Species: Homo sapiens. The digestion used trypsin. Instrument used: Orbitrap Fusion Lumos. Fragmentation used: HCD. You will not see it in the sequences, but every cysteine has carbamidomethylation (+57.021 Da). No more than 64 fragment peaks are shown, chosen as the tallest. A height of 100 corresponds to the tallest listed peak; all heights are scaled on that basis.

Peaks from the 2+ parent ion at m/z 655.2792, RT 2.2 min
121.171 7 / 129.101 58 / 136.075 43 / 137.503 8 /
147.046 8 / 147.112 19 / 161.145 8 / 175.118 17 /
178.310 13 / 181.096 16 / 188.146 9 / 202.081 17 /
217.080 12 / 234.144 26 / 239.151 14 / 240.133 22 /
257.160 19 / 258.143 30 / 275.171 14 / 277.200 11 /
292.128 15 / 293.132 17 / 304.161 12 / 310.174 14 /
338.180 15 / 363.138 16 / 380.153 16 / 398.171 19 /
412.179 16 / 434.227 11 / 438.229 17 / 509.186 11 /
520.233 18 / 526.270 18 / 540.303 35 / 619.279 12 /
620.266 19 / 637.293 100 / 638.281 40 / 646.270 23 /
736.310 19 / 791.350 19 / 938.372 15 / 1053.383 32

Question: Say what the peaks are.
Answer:
175.118: y1
239.151: b2-H2O
240.133: b2-NH3
257.160: b2
304.161: y2
520.233: y4
646.270: p-H2O^2+
736.310: y6
938.372: y8
1053.383: y9

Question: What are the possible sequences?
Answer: QKDSDSESEER, probability 0.99

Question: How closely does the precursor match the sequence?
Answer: With a calculated m/z of 655.2788, the error comes to +0.7 ppm.